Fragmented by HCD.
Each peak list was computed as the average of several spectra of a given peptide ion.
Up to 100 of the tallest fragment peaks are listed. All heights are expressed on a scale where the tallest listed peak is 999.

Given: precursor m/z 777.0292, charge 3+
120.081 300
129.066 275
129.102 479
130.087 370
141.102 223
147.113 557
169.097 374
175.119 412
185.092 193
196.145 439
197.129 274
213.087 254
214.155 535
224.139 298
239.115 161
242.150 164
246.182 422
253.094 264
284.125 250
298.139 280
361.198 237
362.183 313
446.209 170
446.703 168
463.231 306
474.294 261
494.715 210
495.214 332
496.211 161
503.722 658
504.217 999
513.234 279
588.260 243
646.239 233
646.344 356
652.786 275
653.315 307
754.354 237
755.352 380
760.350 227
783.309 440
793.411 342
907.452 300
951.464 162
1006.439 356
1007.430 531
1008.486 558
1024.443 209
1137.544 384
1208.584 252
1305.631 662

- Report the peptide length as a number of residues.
  It has 20 residues.

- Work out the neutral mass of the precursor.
  2328.066 Da, calculated as (m/z − 1.00728) × 3.

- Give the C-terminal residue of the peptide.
  K, lysine.

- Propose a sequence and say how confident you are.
  #1 QIHTYEHDPAETNFGDEVVK (confident, 99%)

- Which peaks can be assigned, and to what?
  [(120.081, "imm F"), (129.102, "y1-H2O"), (130.087, "y1-NH3"), (141.102, "int. PA-CO"), (147.113, "y1"), (169.097, "int. PA"), (185.092, "int. DP-CO"), (213.087, "int. DP"), (214.155, "a2"), (224.139, "b2-H2O"), (239.115, "int. HT"), (242.150, "b2"), (246.182, "y2"), (253.094, "int. HD"), (284.125, "int. DPA"), (298.139, "int. PAE"), (361.198, "b3-H2O"), (362.183, "b3-NH3"), (446.209, "b7-H2O²⁺"), (446.703, "b7-NH3²⁺"), (463.231, "b4-NH3"), (474.294, "y4"), (503.722, "b8-H2O²⁺"), (504.217, "b8-NH3²⁺"), (513.234, "int. PAETN"), (588.260, "b10-NH3²⁺"), (646.344, "y6"), (652.786, "b11-NH3²⁺"), (653.315, "y12²⁺"), (754.354, "b6-H2O"), (793.411, "y7"), (907.452, "y8"), (1006.439, "b8-H2O"), (1007.430, "b8-NH3"), (1024.443, "b8"), (1137.544, "y10"), (1208.584, "y11"), (1305.631, "y12")]

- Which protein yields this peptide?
  Cys-tRNA(Pro)/Cys-tRNA(Cys) deacylase YbaK (ybaK, P0AAR3), residues 16 to 35.

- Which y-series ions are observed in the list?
  y1, y2, y4, y6, y7, y8, y10, y11 and y12.